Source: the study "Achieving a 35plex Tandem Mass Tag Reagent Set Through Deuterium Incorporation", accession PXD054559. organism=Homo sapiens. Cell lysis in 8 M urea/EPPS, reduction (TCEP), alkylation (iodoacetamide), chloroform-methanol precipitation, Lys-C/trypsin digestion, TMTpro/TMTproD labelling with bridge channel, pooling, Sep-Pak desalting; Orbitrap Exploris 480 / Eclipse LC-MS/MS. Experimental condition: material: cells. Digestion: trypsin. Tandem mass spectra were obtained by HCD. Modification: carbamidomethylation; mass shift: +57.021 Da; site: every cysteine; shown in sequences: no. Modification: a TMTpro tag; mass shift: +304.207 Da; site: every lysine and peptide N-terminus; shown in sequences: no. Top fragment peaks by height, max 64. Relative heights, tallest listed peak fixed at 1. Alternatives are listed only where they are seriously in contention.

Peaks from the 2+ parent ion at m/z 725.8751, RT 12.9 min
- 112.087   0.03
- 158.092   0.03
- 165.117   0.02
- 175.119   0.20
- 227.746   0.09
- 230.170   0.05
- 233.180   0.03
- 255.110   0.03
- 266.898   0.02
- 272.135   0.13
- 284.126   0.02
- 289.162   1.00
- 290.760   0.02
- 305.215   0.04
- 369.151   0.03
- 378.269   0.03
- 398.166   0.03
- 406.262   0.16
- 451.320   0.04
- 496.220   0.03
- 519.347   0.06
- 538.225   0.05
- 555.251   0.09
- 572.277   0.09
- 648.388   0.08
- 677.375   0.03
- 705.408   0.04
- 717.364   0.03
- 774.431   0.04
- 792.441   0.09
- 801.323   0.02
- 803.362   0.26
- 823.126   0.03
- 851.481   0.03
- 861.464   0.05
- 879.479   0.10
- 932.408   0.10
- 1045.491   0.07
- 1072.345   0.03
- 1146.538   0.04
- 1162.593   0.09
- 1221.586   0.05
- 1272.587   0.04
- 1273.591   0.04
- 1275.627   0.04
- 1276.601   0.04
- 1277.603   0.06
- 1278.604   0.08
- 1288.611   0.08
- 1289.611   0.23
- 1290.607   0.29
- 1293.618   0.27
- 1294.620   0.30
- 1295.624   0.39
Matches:
#1 TIEGSSPADNR, confident, 99%
Chemical formula: C53[13C]7H100N16[15N]2O23 | Cleavages seen: 8 of 10 | Taxon: Homo sapiens | Precursor neutral mass: 1449.736 Da | Residues the ladder does not order: P7-D9
Fragment ions: 112.087 imm. R-NH3, 158.092 y1-NH3+, 175.119 y1+, 272.135 y2-NH3+, 284.126 int(PAD), 289.162 y2+, 305.215 intact tag, 378.269 a1+, 398.166 int(PADN), 406.262 b1+, 519.347 b2+, 555.251 y5-NH3+, 572.277 y5+, 648.388 b3+, 705.408 b4+, 717.364 parent-NH3++, 774.431 b5-H2O+, 792.441 b5+, 803.362 y8+, 851.481 a6+, 861.464 b6-H2O+, 879.479 b6+, 932.408 y9+, 1045.491 y10+, 1162.593 b9+